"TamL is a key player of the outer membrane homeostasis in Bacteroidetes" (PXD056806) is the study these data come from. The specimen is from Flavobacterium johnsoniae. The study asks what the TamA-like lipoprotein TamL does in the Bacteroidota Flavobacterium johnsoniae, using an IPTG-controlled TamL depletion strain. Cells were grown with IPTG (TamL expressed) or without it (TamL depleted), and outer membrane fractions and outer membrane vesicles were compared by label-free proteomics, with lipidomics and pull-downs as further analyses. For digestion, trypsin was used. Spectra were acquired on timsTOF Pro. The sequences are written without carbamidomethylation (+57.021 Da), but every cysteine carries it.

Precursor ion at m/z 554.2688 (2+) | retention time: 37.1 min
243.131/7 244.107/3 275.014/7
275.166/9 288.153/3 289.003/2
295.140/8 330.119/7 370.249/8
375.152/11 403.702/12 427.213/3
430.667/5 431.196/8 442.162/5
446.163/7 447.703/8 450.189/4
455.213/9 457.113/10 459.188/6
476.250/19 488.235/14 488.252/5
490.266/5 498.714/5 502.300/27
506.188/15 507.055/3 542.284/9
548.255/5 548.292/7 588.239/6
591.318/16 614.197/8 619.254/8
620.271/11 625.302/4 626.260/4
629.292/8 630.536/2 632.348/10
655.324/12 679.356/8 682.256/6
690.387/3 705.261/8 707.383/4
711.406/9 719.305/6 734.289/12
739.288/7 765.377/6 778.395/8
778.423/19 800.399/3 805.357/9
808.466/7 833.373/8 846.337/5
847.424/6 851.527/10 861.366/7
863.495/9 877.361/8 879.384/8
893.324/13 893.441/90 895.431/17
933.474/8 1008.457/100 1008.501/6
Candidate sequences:
  VDDFENIAGK: 0.99
Modified residues: none
Bonds covered: 5 of 9
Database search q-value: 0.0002
Organism: Flavobacterium johnsoniae
Neutral mass: 1106.523 Da
Order not shown by the fragments: F4-E5, N6-I7, A8-K10
Annotated peaks: y3 at 275.166; y4-H2O at 370.249; b4-H2O at 459.188; y5 at 502.300; int DFEN at 506.188; b5-H2O at 588.239; y7 at 778.423; b7 at 833.373; y8 at 893.441; y9 at 1008.457